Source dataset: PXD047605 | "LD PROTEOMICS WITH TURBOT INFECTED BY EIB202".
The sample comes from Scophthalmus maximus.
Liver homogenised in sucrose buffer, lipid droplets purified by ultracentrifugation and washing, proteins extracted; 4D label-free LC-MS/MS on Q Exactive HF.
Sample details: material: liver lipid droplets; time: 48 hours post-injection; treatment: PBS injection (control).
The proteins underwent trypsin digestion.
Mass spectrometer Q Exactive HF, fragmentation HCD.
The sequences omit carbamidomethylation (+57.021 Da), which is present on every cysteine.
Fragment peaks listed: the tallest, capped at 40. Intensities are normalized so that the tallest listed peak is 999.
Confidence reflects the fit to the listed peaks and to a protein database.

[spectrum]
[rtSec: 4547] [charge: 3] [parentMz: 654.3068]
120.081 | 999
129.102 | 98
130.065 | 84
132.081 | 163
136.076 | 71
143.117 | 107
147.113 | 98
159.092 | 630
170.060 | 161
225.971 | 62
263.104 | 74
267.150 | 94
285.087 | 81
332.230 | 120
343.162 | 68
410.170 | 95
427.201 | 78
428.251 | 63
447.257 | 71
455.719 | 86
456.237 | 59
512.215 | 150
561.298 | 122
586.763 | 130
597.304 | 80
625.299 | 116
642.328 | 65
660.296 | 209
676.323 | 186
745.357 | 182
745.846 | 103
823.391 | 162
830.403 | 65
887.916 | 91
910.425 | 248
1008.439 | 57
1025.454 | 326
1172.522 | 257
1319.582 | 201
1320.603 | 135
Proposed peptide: WN(+0.98)GLGIFFDSFDNDGKK
Match confidence: secure, 99%
Competing matches: none
Modifications: deamidation on N2
Precursor error: -0.9 ppm
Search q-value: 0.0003
Order not fixed by the main ion series: G3-L4, G5-I6, G15-K16
Fragment annotation: 147.113: y1, 332.230: y3, 447.257: y4, 561.298: y5, 676.323: y6, 823.391: y7, 910.425: y8, 455.719: y8 2+, 1025.454: y9, 1172.522: y10, 586.763: y10 2+, 1319.582: y11, 660.296: y11 2+, 745.357: y13 2+, 830.403: y15 2+, 887.916: y16 2+, 642.328: b6, 129.102: y1-H2O, 285.087: b2-NH3, 512.215: b5-NH3, 625.299: b6-NH3, 263.104: int FD, 343.162: int N(+0.98)GLG, 410.170: int FFD, 120.081: immonium F, 159.092: immonium W